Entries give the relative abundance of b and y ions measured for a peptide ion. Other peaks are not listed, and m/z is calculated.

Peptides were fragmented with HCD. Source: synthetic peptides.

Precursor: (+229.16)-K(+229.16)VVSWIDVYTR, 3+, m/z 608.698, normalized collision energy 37
175.119; I=19 "y1"
276.167; I=4 "y2"
294.218; I=10 "b1^2"
343.752; I=16 "b2^2"
393.286; I=21 "b3^2"
436.802; I=18 "b4^2"
439.230; I=5 "y3"
529.842; I=15 "b5^2"
538.298; I=45 "y4"
586.384; I=9 "b6^2"
587.428; I=2 "b1"
643.897; I=100 "b7^2"
653.325; I=17 "y5"
693.431; I=21 "b8^2"
766.409; I=9 "y6"
774.963; I=5 "b9^2"
825.487; I=5 "b10^2"
872.597; I=5 "b4"
952.489; I=9 "y7"
1039.521; I=27 "y8"
1138.589; I=12 "y9"
1237.658; I=8 "y10"

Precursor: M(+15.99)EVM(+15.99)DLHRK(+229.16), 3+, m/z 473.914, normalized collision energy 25
266.692; I=5 "y2^2"
277.085; I=18 "b2"
335.222; I=7 "y3^2"
376.154; I=10 "b3"
376.276; I=9 "y1"
391.764; I=28 "y4^2"
449.277; I=16 "y5^2"
522.795; I=61 "y6^2"
572.329; I=100 "y7^2"
636.850; I=35 "y8^2"
638.216; I=2 "b5"

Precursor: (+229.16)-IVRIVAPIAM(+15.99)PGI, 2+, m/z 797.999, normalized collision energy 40
132.102; I=2 "y1"
189.123; I=8 "y2"
286.176; I=100 "y3"
343.254; I=9 "b1"
433.212; I=3 "y4"
441.310; I=14 "b6^2"
442.323; I=6 "b2"
489.837; I=41 "b7^2"
546.379; I=50 "b8^2"
581.897; I=82 "b9^2"
598.424; I=7 "b3"
655.415; I=11 "b10^2"
711.508; I=3 "b4"
810.576; I=5 "b5"
881.613; I=11 "b6"
978.666; I=2 "b7"
1091.750; I=9 "b8"
1162.787; I=21 "b9"
1309.823; I=2 "b10"

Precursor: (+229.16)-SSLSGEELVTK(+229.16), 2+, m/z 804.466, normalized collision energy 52
317.202; I=92 "b1"
376.276; I=16 "y1"
404.234; I=100 "b2"
477.323; I=21 "y2"
517.318; I=31 "b3"
604.350; I=21 "b4"
661.372; I=21 "b5"
689.476; I=1 "y4"
790.414; I=33 "b6"
919.457; I=15 "b7"
1032.541; I=2 "b8"

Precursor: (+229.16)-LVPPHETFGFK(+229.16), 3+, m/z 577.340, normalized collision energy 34
343.254; I=7 "b1"
376.276; I=62 "y1"
387.247; I=77 "b5^2"
442.323; I=100 "b2"
451.768; I=92 "b6^2"
502.292; I=57 "b7^2"
523.344; I=20 "y2"
539.375; I=10 "b3"
547.795; I=5 "y7^2"
575.827; I=13 "b8^2"
580.366; I=73 "y3"
604.337; I=12 "b9^2"
644.848; I=12 "y9^2"
727.434; I=62 "y4"
773.487; I=13 "b5"
828.482; I=59 "y5"
957.524; I=29 "y6"

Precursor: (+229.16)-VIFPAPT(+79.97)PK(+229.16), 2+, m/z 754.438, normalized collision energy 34
329.239; I=33 "b1"
376.276; I=6 "y1"
442.323; I=42 "b2"
473.328; I=100 "y2"
533.780; I=1 "y7^2"
589.391; I=52 "b3"
686.444; I=3 "b4"
751.395; I=3 "y4"
757.481; I=21 "b5"
919.485; I=4 "y6"

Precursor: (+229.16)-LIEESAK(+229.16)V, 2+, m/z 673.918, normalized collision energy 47
343.254; I=100 "b1"
456.338; I=36 "b2"
475.344; I=20 "y2"
546.381; I=13 "y3"
585.381; I=35 "b3"
615.379; I=2 "b7^2"
633.413; I=14 "y4"
714.424; I=26 "b4"
762.456; I=8 "y5"
801.456; I=18 "b5"
872.493; I=7 "b6"
891.498; I=9 "y6"
1004.583; I=4 "y7"

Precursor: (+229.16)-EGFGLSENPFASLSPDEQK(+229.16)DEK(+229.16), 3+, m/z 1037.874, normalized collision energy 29
359.213; I=17 "b1"
376.276; I=25 "y1"
416.234; I=8 "b2"
505.318; I=42 "y2"
553.335; I=17 "y5^2"
563.303; I=17 "b3"
617.856; I=50 "y6^2"
620.324; I=25 "b4"
723.896; I=50 "y8^2"
733.408; I=42 "b5"
767.412; I=25 "y9^2"
820.440; I=17 "b6"
823.954; I=8 "y10^2"
867.470; I=17 "y11^2"
902.988; I=8 "y12^2"
949.483; I=33 "b7"
1025.049; I=25 "y14^2"
1063.526; I=100 "b8"
1234.704; I=8 "y6"
1304.153; I=8 "b20^2"
1307.647; I=8 "b10"
1378.684; I=17 "b11"
1446.784; I=50 "y8"
1465.716; I=8 "b12"
1533.816; I=25 "y9"
1733.932; I=8 "y11"

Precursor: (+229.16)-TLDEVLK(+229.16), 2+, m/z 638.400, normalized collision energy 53
331.218; I=74 "b1"
376.276; I=44 "y1"
444.302; I=17 "b2"
489.360; I=19 "y2"
559.329; I=100 "b3"
588.428; I=5 "y3"
688.371; I=33 "b4"
717.471; I=3 "y4"
787.440; I=4 "b5"
832.498; I=1 "y5"

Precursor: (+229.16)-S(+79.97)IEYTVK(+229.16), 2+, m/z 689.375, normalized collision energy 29
376.276; I=100 "y1"
397.169; I=73 "b1"
475.344; I=37 "y2"
510.253; I=6 "b2"
576.392; I=53 "y3"
639.295; I=41 "b3"
739.455; I=60 "y4"
802.359; I=14 "b4"
868.498; I=40 "y5"
981.582; I=39 "y6"
1002.475; I=4 "b6"